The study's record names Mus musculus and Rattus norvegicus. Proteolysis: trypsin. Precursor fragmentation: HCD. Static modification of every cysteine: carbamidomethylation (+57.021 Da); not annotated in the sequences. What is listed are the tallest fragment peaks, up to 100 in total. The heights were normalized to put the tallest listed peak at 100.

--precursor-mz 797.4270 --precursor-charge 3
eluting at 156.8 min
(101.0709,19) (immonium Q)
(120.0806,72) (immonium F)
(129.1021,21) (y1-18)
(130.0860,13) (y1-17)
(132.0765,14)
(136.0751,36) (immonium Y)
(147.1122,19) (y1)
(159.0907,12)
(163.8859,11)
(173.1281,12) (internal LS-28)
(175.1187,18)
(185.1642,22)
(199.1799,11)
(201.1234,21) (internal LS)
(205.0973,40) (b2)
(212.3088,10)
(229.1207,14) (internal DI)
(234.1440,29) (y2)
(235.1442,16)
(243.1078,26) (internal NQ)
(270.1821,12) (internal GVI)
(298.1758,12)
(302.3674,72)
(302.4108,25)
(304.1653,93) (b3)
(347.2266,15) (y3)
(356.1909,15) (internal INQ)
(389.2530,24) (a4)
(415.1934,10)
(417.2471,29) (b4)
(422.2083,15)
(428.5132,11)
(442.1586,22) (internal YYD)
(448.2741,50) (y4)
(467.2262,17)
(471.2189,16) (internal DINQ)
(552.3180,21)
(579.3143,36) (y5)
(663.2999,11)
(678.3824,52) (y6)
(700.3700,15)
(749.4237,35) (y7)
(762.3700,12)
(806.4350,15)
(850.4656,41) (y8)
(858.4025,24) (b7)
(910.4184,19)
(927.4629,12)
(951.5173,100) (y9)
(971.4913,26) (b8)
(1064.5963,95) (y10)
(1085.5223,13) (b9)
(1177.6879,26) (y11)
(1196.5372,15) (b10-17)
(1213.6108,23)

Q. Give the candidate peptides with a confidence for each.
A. FGVIYYDINQIITTAVMTLSK [99%]

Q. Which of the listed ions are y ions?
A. y1, y2, y3, y4, y5, y6, y7, y8, y9, y10 and y11.